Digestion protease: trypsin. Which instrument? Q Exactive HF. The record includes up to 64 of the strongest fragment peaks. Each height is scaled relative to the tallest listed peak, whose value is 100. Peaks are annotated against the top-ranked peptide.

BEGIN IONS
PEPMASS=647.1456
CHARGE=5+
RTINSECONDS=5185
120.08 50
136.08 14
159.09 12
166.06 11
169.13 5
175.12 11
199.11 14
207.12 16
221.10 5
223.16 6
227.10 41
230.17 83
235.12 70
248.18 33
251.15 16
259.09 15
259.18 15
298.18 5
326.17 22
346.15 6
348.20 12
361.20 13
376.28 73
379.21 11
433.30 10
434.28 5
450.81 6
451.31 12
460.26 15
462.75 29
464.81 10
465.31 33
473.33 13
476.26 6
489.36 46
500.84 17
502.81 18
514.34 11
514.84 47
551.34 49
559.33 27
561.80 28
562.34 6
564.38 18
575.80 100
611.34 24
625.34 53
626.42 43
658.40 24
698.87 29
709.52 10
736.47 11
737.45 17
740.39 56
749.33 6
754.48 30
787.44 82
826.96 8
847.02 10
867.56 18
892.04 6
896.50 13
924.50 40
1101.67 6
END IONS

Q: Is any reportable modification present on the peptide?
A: Yes. Reportable: a TMT 6/10/11-plex tag on the N-terminus and a TMT 6/10/11-plex tag on K23.

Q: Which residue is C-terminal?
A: Lysine, symbol K.

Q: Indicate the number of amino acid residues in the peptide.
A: Peptide length = 23 residues.

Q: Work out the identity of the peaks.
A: y1 +K[+229.1629] (376.28); y2 +L (489.36); y3 +H (626.42); y4 +Q (754.48); y5 +I (867.56); y5++ (434.28); y6++ +H (502.81); y7 +P (1101.67); y7++ (551.34); b2 +[+229.1629]-TE (460.26); b3 +V (559.33); b4 +V (658.40); b5 +E (787.44); b6 +H (924.50); b6++ (462.75); b8++ +PE (575.80); b9++ +V (625.34); b10++ +F (698.87); y4-H2O (736.47); y4-NH3 (737.45); b11-H2O++ (740.39); a6 (896.50); internal PE-CO (199.11); internal HP-CO (207.12); internal HI-CO (223.16); internal PE (227.10); internal HP (235.12); internal HI (251.15); internal EE (259.09); internal PEV (326.17); internal PHI (348.20); internal HIQ (379.21); internal PHIQ (476.26); F immonium (120.08); cleaved tag (230.17)

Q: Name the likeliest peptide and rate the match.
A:
  [+229.1629]-TEVVEHPEVFTIEEMMPHIQHLK[+229.1629], confident, 99%